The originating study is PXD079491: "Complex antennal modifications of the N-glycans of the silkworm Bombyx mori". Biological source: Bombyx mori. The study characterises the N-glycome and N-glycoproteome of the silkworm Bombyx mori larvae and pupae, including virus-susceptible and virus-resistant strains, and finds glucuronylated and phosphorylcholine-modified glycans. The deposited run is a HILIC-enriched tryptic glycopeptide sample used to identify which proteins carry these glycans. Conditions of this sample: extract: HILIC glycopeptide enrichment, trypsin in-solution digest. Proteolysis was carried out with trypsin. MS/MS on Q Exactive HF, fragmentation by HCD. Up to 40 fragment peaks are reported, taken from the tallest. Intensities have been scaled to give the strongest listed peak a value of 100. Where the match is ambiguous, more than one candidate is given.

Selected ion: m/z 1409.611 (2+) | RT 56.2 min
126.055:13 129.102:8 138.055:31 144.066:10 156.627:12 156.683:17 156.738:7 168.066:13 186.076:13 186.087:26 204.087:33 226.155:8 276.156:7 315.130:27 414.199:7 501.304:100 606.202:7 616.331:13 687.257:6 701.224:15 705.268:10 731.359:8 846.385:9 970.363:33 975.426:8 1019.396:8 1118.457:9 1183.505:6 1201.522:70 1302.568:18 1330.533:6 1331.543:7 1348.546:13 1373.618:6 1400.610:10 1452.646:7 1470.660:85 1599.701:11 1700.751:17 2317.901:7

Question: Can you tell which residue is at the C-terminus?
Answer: It is lysine (K).

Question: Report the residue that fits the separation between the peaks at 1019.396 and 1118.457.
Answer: They sit 99.061 apart, and that matches valine (V) (residue mass 99.068).

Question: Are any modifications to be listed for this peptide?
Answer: None to report.

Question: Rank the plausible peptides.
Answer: {"NAEVGSGDSSDVTEPATPEEDDDPKEK": "99%"}

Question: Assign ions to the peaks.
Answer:
501.304  y4
1470.660  y13
1201.522  y10
315.130  b3
186.087  b2
1302.568  y11
1700.751  y15
701.224  PEEDDD internal
616.331  y5
1348.546  b14
1599.701  y14
1400.610  prec-H2O 2+
846.385  y7
1118.457  b12
731.359  y6
1019.396  b11
226.155  PK internal
129.102  y1-H2O
975.426  y8
276.156  y2
1452.646  y13-H2O
414.199  b4
1331.543  b14-H2O isotope
2317.901  b23
1183.505  y10-H2O
1330.533  b14-H2O
1373.618  y12

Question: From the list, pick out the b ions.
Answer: b2, b3, b4, b11, b12, b14 and b23.

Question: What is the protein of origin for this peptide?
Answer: Nuclear migration protein nudC (692957, A0A8R2GCK1), residues 126 to 152.

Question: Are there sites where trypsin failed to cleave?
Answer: 1, C-terminal to K25.